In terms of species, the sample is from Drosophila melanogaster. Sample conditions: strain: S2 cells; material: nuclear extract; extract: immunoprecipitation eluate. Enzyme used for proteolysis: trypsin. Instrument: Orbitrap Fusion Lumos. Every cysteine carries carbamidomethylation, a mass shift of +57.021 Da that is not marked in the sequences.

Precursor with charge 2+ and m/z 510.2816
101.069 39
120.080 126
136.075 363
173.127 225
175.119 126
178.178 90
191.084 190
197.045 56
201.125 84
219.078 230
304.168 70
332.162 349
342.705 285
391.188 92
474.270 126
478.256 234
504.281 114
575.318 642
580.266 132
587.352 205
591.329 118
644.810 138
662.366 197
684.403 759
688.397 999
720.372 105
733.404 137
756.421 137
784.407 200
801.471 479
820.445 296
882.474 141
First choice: M(ox)ALIAISER
Match probability: 99%
Mods: oxidation on M1
Molecular formula: C43H78N12O14S
Calculated mass: 1018.5481 Da
Share of listed intensity explained: 48%
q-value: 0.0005
Residues the ladder does not order: M1-A2, S7-E8
Labelled peaks: IS-28 internal (173.127); y1 (175.119); a2 (191.084); IS internal (201.125); b2 (219.078); a3 (304.168); b3 (332.162); y3 (391.188); y4 (504.281); y5 (575.318); y6 (688.397); y7 (801.471)